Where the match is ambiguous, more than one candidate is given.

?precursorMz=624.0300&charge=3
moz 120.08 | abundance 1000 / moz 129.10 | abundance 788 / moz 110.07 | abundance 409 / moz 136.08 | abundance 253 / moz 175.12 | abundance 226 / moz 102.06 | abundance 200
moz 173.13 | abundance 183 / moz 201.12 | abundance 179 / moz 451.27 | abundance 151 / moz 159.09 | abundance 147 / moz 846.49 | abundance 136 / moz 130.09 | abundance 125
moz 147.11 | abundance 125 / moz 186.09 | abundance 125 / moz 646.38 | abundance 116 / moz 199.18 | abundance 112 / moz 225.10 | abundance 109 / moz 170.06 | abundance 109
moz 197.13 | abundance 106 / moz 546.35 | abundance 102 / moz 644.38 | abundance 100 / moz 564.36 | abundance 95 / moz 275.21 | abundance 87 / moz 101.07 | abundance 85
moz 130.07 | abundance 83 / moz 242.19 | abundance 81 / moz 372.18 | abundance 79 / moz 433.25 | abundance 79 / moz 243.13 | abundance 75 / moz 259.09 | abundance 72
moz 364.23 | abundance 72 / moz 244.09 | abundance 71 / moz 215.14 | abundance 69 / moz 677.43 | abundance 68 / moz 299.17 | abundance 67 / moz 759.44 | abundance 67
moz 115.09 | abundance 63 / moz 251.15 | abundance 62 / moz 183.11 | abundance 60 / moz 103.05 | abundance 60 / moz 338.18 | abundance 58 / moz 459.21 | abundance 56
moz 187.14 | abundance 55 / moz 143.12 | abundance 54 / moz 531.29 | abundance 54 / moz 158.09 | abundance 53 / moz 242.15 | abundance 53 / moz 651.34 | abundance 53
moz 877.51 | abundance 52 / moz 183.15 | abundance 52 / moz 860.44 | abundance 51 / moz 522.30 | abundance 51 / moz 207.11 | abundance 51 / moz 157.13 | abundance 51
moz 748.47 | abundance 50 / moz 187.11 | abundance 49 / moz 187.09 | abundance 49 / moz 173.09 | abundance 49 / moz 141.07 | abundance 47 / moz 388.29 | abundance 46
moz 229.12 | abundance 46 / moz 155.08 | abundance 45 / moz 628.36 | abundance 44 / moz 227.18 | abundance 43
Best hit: IIHSLIAEFSLEELKK (almost certain, 99%)
Modified residues: none
Molecular formula: C87H144N20O25
Backbone bonds with an ion: 12 of 15
Source protein: Sterile alpha motif domain-containing protein 9 (SAMD9, Q5K651)
Residues: 983-998
Protein's organism: Homo sapiens
Precursor neutral mass: 1869.068 Da
Peaks accounted for: 147.11 = y1+ +K | 275.21 = y2+ +K | 388.29 = y3+ +L | 646.38 = y5+ +EE | 846.49 = y7+ +SL | 227.18 = b2+ +II | 364.23 = b3+ +H | 451.27 = b4+ +S | 564.36 = b5+ +L | 677.43 = b6+ +I | 748.47 = b7+ +A | 877.51 = b8+ +E | 129.10 = y1-H2O+ | 130.09 = y1-NH3+ | 628.36 = y5-H2O+ | 433.25 = b4-H2O+ | 546.35 = b5-H2O+ | 199.18 = a2+ | 338.18 = IHS internal | 372.18 = LEE internal | 459.21 = SLEE internal | 102.06 = E immonium | 110.07 = H immonium | 120.08 = F immonium

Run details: Species sampled: Homo sapiens. The sample: material: peripheral blood mononuclear cells; treatment: untreated control; extract: cytoplasmic proteins; method: LC-MS/MS, Q Exactive. The peptides result from digestion with trypsin. Fragmentation type: HCD.